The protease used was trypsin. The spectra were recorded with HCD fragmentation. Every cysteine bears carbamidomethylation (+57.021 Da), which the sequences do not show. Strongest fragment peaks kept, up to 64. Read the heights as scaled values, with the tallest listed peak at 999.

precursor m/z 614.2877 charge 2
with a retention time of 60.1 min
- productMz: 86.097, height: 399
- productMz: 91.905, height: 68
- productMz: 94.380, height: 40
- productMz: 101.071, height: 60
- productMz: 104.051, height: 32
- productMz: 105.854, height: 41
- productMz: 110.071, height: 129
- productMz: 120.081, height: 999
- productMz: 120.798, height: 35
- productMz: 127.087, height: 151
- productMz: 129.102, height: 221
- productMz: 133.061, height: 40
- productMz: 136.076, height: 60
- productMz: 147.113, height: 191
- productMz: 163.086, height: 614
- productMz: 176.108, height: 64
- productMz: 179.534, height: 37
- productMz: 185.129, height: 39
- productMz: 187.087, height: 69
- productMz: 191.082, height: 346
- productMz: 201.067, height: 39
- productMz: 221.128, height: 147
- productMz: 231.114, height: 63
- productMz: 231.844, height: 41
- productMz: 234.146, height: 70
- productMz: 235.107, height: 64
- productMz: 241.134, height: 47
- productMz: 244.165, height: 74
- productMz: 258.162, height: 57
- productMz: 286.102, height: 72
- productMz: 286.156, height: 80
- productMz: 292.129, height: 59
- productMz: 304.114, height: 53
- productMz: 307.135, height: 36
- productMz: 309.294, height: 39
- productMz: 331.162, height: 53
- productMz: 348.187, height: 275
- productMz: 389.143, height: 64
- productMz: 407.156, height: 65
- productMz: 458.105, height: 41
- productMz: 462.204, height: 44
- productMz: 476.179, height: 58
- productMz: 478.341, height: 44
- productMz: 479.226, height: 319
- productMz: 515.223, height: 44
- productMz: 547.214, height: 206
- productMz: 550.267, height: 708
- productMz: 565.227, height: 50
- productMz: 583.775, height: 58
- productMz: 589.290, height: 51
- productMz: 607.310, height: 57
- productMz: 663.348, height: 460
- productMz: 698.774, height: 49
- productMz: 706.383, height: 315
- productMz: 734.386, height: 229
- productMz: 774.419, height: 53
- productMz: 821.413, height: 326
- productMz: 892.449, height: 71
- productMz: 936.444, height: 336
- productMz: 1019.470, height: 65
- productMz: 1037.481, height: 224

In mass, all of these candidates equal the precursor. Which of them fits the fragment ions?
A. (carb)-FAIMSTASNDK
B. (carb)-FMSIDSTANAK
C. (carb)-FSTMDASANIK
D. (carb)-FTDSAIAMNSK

It is D, (carb)-FTDSAIAMNSK. Matched fragment ions of the b and y series: 3 for A, 3 for B, 3 for C and 14 for D.

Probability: 0.99
Explained peaks:
120.081,imm. F
550.267,y5
163.086,a1
663.348,y6
86.097,imm. L/I
191.082,b1
936.444,y9
821.413,y8
479.226,y4
348.187,y3
734.386,y7
1037.481,y10
129.102,y1-H2O
547.214,b5-H2O
147.113,y1
286.102,internal TDS-H2O
234.146,y2
1019.470,y10-H2O
407.156,b3
389.143,b3-H2O
292.129,b2
476.179,b4-H2O
304.114,internal TDS
331.162,y3-NH3
565.227,b5
462.204,y4-NH3
185.129,internal AI
104.051,imm. M